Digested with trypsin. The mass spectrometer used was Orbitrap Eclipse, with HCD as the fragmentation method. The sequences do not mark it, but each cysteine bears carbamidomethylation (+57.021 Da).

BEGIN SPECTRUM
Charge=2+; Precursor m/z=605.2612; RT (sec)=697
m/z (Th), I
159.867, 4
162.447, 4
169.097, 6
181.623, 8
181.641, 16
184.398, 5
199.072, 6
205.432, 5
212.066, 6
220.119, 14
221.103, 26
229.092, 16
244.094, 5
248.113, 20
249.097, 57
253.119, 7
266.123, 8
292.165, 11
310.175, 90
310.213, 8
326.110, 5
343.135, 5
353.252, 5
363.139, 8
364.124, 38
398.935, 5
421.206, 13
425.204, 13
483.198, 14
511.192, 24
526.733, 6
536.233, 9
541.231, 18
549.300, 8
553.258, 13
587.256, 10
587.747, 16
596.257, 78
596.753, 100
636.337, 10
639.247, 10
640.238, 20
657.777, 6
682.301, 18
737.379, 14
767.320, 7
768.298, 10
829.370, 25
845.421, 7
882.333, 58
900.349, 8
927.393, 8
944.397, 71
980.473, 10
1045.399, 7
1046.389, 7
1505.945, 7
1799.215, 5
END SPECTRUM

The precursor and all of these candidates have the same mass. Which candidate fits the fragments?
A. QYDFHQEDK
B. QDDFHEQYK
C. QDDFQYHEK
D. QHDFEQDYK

It's D: QHDFEQDYK. Matching b and y ions: 1 for A, 4 for B, 2 for C and 9 for D.

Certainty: 0.99
Peak assignments:
- 244.094: int QD
- 248.113: b2-H2O
- 249.097: b2-NH3
- 266.123: b2
- 292.165: y2-H2O
- 310.175: y2
- 363.139: b3-H2O
- 364.124: b3-NH3
- 425.204: y3
- 511.192: b4-NH3
- 536.233: y4-NH3
- 541.231: y8 2+
- 553.258: y4
- 596.257: parent-H2O 2+
- 596.753: parent-NH3 2+
- 639.247: b5-H2O
- 640.238: b5-NH3
- 682.301: y5
- 768.298: b6-NH3
- 829.370: y6
- 882.333: b7-H2O
- 900.349: b7
- 944.397: y7
- 1045.399: b8-H2O
- 1046.389: b8-NH3